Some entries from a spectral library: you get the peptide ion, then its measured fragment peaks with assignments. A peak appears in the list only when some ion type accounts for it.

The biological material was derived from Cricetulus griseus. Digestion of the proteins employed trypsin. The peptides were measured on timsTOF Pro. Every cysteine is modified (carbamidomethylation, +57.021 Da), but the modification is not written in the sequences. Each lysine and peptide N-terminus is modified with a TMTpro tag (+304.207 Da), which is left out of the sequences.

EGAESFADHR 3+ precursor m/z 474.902
110.072 96 Imm-H
120.081 100 Imm-F
158.094 16 y1-NH3
175.119 18 y1
201.088 2 AE internal
205.102 9 y3-H2O²⁺
295.150 4 y2-NH3
312.181 14 y2
410.182 4 y3-NH3
434.256 16 b1
463.282 4 a2
481.215 2 y4-NH3
491.277 29 b2
498.242 5 y4
534.319 18 a3
562.315 19 b3
645.312 2 y5
691.355 5 b4
732.337 6 y6
Assignment confidence: confident

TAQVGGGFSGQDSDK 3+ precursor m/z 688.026
120.082 100 Imm-F
388.147 5 SGQD internal
406.259 9 b1
451.316 10 y1
477.297 18 b2
566.349 9 y2
577.358 8 a3
605.355 52 b3
635.362 4 y3-H2O
653.378 15 y3
676.425 9 a4
704.422 23 b4
761.443 13 b5
768.401 24 y4
818.464 16 b6
847.493 3 a7
858.455 6 b7-NH3
875.488 37 b7
879.440 8 y5-NH3
936.466 3 y6-NH3
953.486 9 y6
994.562 3 a8
1022.539 4 b8
1040.526 4 y7
Assignment confidence: confident

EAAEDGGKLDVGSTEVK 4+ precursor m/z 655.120
102.056 13 Imm-E
305.214 22 intact tag
434.255 46 b1
451.318 70 y1
505.297 44 b2
550.389 33 y2
576.331 69 b3
661.429 100 y3-H2O
679.433 31 y3
705.378 26 b4
740.418 14 b9²⁺
797.929 41 b10²⁺
820.392 30 b5
1366.740 88 b8
Assignment confidence: confident